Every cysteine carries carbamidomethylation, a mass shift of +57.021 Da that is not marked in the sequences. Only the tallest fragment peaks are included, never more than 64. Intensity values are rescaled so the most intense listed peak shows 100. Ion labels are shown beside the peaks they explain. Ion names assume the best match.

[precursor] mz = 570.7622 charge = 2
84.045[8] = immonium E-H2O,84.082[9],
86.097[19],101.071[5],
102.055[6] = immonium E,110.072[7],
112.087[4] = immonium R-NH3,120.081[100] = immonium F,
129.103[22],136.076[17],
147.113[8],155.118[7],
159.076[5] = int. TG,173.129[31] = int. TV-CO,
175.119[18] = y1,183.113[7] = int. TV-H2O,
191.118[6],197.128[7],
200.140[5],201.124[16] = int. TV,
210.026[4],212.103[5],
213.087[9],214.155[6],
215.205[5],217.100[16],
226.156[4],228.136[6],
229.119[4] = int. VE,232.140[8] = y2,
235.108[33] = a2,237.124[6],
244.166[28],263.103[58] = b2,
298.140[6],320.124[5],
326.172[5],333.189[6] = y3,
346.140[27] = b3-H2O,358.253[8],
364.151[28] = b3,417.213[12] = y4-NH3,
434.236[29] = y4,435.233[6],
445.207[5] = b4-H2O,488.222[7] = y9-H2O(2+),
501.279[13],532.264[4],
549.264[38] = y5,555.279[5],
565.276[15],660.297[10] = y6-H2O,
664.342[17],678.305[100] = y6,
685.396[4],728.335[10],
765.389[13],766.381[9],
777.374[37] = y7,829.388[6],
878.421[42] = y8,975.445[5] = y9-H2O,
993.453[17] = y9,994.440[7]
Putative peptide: FDTVEDTTGR
Confidence in the match: 99%
Precursor mass error: +0.3 ppm
From protein: Mannitol 1-phosphate dehydrogenase (MPDH1, D7FMJ8)
Residues: 448-457
Order taken from the database: none

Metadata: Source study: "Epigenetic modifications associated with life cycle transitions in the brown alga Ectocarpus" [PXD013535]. Sample organism: Ectocarpus siliculosus. Conditions of this sample: strain: Ec32; material: histones from isolated nuclei; extract: acid-extracted histones, SDS-PAGE gel band, protease digest. Proteins were cut into peptides with trypsin. Spectra were acquired by HCD fragmentation; the instrument was Q Exactive HF-X.